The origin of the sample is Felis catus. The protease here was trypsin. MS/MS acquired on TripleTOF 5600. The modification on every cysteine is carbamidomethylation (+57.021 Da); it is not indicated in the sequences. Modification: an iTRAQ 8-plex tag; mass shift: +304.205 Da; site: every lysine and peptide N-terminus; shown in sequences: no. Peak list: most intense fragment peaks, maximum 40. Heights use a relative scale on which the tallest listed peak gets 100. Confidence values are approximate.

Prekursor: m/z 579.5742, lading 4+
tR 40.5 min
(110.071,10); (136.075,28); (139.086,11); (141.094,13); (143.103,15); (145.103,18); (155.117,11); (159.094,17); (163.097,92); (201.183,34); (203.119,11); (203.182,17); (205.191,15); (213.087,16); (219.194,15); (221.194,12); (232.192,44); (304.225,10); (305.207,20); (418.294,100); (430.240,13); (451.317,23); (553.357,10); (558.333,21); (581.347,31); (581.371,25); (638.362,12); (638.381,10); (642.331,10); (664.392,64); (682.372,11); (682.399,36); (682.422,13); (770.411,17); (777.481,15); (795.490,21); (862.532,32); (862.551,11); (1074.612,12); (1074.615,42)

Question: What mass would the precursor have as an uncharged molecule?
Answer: In daltons, 2314.268, from (m/z − 1.00728) × 4.

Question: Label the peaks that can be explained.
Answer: 451.317 is y1, 862.532 is y5, 1074.615 is y7, 418.294 is b1, 581.347 is b2, 682.399 is b3, 795.490 is b4, 664.392 is b3-H2O, 777.481 is b4-H2O, 553.357 is a2, 213.087 is DP internal, 136.075 is immonium Y

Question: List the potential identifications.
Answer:
1) LYTLVMTDPDAPSRK (0.99)

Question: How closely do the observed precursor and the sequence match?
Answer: The mass error is -6.0 ppm, as the calculated m/z is 579.5777.

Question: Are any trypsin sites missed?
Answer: 1 in total, after R14.